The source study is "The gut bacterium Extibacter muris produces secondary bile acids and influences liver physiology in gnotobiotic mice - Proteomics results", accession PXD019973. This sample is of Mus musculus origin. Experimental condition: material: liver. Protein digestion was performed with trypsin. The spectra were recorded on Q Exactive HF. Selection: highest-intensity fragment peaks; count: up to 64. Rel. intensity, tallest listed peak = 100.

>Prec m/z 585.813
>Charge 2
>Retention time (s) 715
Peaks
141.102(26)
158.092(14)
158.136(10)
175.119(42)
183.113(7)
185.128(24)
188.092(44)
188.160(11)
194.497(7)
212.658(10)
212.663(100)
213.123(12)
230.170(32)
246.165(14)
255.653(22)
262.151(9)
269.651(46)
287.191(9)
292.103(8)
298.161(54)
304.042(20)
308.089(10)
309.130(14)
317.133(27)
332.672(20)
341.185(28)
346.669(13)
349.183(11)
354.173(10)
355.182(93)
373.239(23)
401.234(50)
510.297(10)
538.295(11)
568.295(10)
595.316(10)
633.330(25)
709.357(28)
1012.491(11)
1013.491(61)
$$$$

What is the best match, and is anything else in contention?
[+229.1629]-GNHGNISSR (0.99)

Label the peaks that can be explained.
158.092 is y1-NH3+ | 175.119 is y1+ | 230.170 is intact tag | 262.151 is y2+ | 287.191 is b1+ | 298.161 is b4++ | 309.130 is int. NHG | 346.669 is b5-NH3++ | 349.183 is y3+ | 355.182 is b5++ | 373.239 is a2+ | 401.234 is b2+ | 510.297 is a3+ | 538.295 is b3+ | 595.316 is b4+ | 633.330 is y6+ | 709.357 is b5+